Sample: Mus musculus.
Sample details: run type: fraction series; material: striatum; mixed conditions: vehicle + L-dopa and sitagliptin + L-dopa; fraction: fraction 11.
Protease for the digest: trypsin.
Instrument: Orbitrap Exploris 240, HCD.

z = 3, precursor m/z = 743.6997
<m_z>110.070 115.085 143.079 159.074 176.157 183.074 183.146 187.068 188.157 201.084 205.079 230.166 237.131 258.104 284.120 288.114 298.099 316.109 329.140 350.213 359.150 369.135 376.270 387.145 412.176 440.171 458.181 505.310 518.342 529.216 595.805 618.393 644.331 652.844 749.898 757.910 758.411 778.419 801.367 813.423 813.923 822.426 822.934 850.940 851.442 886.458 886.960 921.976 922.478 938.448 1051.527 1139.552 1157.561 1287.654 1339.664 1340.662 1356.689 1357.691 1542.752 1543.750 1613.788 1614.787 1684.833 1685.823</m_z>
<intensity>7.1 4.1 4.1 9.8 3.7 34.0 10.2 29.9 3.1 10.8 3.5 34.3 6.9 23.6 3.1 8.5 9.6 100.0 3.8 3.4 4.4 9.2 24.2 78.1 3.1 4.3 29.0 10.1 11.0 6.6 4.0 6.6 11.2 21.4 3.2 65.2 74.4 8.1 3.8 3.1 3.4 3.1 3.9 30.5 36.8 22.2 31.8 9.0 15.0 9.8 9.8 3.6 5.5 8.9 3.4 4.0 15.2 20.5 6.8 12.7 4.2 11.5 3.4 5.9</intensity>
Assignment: [Acetyl]-SADAAAGEPLPRLC[Carbamidomethyl]C[Carbamidomethyl]LEK[TMT6plex] (secure)
Intensity explained: 84%
Backbone bonds with an ion: 14 of 17
Ion assignments: {"int(AA-28)": 115.085, "int(AA)": 143.079, "int(AD-28)": 159.074, "b2-18": 183.074, "int(AD)": 187.068, "b2": 201.084, "cleaved tag": 230.166, "int(ADA)": 258.104, "int(GEP)": 284.120, "a3": 288.114, "b3-18": 298.099, "b3": 316.109, "int(ADAA)": 329.140, "a4": 359.150, "b4-18": 369.135, "y1": 376.270, "b4": 387.145, "b5-18": 440.171, "b5": 458.181, "y2": 505.310, "b6": 529.216, "y7-17^2+": 595.805, "y3": 618.393, "y8-17^2+": 644.331, "y8^2+": 652.844, "y10^2+": 757.910, "y10^2+ isotope": 758.411, "y4": 778.419, "y11-18^2+": 813.423, "y11-17^2+": 813.923, "y11^2+": 822.426, "y11^2+ isotope": 822.934, "y12^2+": 850.940, "y12^2+ isotope": 851.442, "y13^2+": 886.458, "y13^2+ isotope": 886.960, "y14^2+": 921.976, "y14^2+ isotope": 922.478, "y5": 938.448, "y6": 1051.527, "y8-17": 1287.654}